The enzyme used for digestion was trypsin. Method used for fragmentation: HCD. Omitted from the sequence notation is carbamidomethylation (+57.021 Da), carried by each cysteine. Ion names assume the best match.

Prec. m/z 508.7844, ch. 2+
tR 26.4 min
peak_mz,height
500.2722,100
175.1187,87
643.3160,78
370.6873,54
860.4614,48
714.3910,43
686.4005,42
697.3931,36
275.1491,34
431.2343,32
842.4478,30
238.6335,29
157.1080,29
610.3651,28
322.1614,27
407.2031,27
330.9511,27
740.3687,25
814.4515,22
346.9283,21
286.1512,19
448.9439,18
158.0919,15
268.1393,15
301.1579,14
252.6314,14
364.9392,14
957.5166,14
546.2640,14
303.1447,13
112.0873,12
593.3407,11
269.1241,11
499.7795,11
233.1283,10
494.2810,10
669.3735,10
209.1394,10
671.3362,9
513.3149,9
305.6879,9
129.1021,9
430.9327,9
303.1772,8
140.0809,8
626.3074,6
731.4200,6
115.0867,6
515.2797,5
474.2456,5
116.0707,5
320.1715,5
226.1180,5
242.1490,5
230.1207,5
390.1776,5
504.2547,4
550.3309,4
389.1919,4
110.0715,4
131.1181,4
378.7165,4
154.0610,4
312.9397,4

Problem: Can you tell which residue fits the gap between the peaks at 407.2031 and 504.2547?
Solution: gap=97.0516; residue=proline (P); residue mass=97.0528

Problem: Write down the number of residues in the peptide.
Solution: Its length is 8 residues.

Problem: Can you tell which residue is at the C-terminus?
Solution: R, arginine.

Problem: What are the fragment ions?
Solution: 112.0873 = immonium R-NH3; 157.1080 = y1-H2O; 158.0919 = y1-NH3; 175.1187 = y1; 242.1490 = IQ internal; 252.6314 = b4++; 286.1512 = y2-NH3; 301.1579 = b5++; 303.1447 = b2-NH3; 303.1772 = y2; 305.6879 = y5++; 320.1715 = b2; 389.1919 = b3-H2O; 390.1776 = b3-NH3; 407.2031 = b3; 499.7795 = p-H2O++; 500.2722 = p-NH3++; 504.2547 = b4; 513.3149 = y4; 593.3407 = y5-NH3; 610.3651 = y5; 686.4005 = a6; 697.3931 = y6; 714.3910 = b6; 814.4515 = a7; 842.4478 = b7; 860.4614 = y7

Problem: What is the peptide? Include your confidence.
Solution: RYSPPIQR, probability 99%

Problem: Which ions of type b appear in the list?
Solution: b2, b3, b4, b5, b6 and b7.

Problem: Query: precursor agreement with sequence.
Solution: Theoretical m/z 508.7854; mass error -2.0 ppm.